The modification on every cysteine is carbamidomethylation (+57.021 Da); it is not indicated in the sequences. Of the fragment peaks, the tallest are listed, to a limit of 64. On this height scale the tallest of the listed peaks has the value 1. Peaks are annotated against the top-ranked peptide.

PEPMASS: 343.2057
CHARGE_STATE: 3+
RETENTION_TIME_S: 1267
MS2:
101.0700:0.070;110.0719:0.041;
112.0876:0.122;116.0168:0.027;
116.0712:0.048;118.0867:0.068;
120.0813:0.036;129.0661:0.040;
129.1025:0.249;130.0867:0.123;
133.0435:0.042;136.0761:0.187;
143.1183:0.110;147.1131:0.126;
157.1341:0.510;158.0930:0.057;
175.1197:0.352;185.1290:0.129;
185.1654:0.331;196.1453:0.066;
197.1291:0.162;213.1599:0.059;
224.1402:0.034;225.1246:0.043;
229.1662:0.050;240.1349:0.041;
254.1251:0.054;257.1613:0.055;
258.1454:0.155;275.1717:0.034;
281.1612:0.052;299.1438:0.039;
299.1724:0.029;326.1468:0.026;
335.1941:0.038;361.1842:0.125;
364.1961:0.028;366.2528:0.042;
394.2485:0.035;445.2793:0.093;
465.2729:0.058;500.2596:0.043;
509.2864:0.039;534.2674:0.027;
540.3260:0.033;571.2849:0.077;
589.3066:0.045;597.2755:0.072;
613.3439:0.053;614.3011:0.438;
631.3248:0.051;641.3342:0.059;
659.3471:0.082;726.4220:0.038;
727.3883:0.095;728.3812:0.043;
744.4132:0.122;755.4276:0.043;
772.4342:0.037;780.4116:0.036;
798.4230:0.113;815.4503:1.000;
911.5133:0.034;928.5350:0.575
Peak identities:
ion	m/z
y1 +R	175.1197
y3 +GE	361.1842
y5 +NR	631.3248
y6 +I	744.4132
y7 +A	815.4503
y8 +L	928.5350
b2 +VL	213.1599
y1-NH3	158.0930
y4-NH3	500.2596
y5-NH3	614.3011
y6-NH3	727.3883
y6-NH3(2+)	364.1961
y7-NH3	798.4230
y8-NH3	911.5133
a2	185.1654
internal-LA-CO	157.1341
internal-LA	185.1290
internal-AIN	299.1724
immonium R-NH3	112.0876
Putative peptide: VLAINRGER 99%
Mods: none | Molecular formula: C43H78N16O13 | Precursor mass error: +1.8 ppm | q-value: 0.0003 | Order not fixed by the main ion series: N5-R6, G7-E8

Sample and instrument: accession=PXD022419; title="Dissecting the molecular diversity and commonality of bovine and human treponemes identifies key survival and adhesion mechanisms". Proteins were proteolysed with trypsin. Acquisition was done on Q Exactive.